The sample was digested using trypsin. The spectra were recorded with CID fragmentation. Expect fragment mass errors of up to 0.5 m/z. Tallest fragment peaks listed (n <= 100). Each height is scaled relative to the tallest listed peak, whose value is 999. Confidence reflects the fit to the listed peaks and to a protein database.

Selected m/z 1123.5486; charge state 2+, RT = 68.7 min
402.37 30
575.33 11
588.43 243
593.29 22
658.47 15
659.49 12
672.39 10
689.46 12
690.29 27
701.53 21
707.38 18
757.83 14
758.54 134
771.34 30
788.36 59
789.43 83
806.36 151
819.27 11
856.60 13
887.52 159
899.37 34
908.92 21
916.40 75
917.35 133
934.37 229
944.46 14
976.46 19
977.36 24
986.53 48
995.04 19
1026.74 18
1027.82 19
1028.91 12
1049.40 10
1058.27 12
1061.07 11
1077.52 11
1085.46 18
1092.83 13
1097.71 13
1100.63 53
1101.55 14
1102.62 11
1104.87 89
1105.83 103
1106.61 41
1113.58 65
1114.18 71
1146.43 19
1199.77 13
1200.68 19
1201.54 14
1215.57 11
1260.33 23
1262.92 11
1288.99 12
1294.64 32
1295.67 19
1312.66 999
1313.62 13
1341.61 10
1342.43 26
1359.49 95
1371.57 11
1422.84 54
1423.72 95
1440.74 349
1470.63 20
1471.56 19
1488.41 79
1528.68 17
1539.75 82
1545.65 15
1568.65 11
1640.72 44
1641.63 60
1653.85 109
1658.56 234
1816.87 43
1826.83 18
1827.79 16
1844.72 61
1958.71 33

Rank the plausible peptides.
AADTAYNVQPDNVEGIWNLR
Confidence: very strong

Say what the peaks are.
[(588.43, "y4"), (593.29, "b6"), (690.29, "b7-17"), (701.53, "y5"), (758.54, "y6"), (788.36, "b8-18"), (789.43, "b8-17"), (806.36, "b8"), (887.52, "y7"), (908.92, "y15(2+)"), (916.40, "b9-18"), (917.35, "b9-17"), (934.37, "b9"), (986.53, "y8"), (1100.63, "y9"), (1101.55, "y9 13C"), (1260.33, "b12"), (1294.64, "y11-18"), (1312.66, "y11"), (1313.62, "y11 13C"), (1342.43, "b13-17"), (1359.49, "b13"), (1422.84, "y12-18"), (1423.72, "y12-17"), (1440.74, "y12"), (1488.41, "b14"), (1539.75, "y13"), (1640.72, "b16-18"), (1641.63, "b16-17"), (1653.85, "y14"), (1658.56, "b16"), (1844.72, "b17"), (1958.71, "b18")]